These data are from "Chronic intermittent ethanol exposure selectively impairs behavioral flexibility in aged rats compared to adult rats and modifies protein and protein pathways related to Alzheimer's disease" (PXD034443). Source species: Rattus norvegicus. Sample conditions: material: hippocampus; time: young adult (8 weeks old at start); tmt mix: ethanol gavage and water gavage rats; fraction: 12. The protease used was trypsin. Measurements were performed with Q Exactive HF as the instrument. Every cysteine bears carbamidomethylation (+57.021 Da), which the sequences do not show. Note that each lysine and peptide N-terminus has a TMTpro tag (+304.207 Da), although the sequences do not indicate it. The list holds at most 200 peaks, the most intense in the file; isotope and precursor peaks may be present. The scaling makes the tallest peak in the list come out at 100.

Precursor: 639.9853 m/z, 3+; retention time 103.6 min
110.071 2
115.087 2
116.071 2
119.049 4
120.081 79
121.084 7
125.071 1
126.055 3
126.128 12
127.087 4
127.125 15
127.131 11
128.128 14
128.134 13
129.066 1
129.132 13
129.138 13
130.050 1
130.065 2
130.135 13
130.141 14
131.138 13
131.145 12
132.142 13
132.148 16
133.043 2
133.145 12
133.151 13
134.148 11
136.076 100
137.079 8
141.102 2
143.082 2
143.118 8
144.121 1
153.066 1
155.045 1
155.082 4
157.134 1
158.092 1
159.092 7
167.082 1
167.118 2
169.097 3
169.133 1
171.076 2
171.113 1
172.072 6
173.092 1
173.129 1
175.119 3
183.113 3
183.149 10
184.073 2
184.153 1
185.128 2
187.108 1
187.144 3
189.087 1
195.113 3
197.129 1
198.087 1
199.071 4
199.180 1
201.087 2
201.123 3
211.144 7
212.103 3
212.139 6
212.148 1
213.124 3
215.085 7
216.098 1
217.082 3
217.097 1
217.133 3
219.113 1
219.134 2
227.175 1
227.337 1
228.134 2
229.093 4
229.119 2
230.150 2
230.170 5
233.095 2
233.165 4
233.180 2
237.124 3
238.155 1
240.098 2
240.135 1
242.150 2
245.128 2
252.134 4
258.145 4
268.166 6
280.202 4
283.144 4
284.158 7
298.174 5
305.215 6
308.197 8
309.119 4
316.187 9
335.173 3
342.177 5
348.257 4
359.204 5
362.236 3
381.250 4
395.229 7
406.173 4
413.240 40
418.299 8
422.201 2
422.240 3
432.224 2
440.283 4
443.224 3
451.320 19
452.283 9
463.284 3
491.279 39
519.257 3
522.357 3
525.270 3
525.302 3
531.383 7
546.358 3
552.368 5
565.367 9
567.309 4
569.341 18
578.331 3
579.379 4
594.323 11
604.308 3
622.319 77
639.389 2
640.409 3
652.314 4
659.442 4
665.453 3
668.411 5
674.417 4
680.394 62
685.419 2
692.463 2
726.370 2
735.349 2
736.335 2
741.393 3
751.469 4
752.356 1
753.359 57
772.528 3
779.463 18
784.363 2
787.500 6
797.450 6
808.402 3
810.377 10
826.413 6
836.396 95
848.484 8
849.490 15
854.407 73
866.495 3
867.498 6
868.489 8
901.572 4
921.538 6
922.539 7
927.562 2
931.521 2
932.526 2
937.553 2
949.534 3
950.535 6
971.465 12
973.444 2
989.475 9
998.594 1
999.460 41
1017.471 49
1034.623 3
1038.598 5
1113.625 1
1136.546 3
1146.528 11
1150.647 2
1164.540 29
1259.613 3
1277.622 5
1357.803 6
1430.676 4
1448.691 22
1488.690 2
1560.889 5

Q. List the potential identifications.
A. {"GEMMTYFLNGGPPLS": "99%"}

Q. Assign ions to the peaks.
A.
  120.08 immonium F
  121.08 immonium F iso1
  126.13 reporter
  127.09 int. GP-CO
  127.13 reporter
  127.13 reporter
  128.13 reporter
  128.13 reporter
  129.13 reporter
  129.14 reporter
  130.14 reporter
  130.14 reporter
  131.14 reporter
  131.15 reporter
  132.14 reporter
  132.15 reporter
  133.15 reporter
  133.15 reporter
  134.15 reporter
  136.08 immonium Y
  137.08 immonium Y iso1
  155.08 int. GP
  167.12 int. PP-CO
  172.07 int. NG
  183.15 int. PL-CO
  184.15 int. PL-CO iso1
  195.11 int. PP
  201.12 y2-H2O
  211.14 int. PL
  212.10 int. GGP
  212.15 int. PL iso1
  215.09 int. MT-H2O
  219.13 y2
  228.13 int. LN
  229.09 int. NGG
  233.10 int. MT
  252.13 int. GPP
  298.17 y3-H2O
  305.22 whole tag
  308.20 int. PPL
  316.19 y3
  342.18 int. LNGG
  362.24 b1
  395.23 y4-H2O
  413.24 y4
  432.22 int. FLNG
  463.28 a2
  491.28 b2
  525.27 int. TYFL
  594.32 a3
  604.31 b3-H2O
  622.32 b3
  735.35 b4-H2O
  753.36 b4
  826.41 a5
  836.40 b5-H2O
  854.41 b5
  989.48 a6
  999.46 b6-H2O
  1017.47 b6
  1136.55 a7
  1146.53 b7-H2O
  1164.54 b7
  1259.61 b8-H2O
  1277.62 b8
  1430.68 b10-H2O
  1448.69 b10
  1488.69 b11-NH3

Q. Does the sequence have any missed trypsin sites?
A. There are none.